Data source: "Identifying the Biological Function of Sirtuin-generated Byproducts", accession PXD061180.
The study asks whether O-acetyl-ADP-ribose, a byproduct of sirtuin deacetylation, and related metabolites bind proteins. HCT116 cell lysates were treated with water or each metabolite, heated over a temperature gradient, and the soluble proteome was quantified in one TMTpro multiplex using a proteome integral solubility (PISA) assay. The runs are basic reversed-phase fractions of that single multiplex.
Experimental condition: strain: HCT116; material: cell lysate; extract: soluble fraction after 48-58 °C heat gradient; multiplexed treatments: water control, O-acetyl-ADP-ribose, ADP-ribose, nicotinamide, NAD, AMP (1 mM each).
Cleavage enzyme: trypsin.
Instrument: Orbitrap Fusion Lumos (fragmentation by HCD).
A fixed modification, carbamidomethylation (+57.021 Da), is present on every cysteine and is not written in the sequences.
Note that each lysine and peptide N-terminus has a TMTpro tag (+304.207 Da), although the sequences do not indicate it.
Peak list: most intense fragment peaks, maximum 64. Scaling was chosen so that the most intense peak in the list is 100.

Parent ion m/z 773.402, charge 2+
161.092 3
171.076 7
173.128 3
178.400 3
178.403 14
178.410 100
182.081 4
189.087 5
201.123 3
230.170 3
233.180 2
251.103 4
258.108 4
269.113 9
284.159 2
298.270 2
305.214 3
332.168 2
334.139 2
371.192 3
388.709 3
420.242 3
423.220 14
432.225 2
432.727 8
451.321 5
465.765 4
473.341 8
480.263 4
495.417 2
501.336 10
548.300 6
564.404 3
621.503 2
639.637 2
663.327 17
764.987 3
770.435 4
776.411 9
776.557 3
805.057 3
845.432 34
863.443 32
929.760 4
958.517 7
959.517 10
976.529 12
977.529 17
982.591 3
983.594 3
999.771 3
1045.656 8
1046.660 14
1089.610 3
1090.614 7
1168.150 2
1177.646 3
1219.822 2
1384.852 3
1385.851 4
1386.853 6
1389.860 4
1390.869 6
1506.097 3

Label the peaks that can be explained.
182.081 [y1 +Y], 269.113 [y2 +S], 420.242 [b1 +D], 548.300 [b2 +Q], 663.327 [b3 +D], 776.411 [b4 +L], 863.443 [b5 +S], 976.529 [b6 +I], 1089.610 [b7 +L], 251.103 [y2-H2O], 845.432 [b5-H2O], 958.517 [b6-H2O], 305.214 [whole tag]

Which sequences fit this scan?
DQDLSILSTSY - 0.99

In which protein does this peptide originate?
Zinc finger FYVE domain-containing protein 16 (ZFYVE16, Q7Z3T8), residues 1438 to 1448.

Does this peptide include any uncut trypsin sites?
Zero missed sites.

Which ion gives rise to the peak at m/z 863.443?
mz=863.443; ion=b5; description=the first 5 residues (DQDLS), charge 1+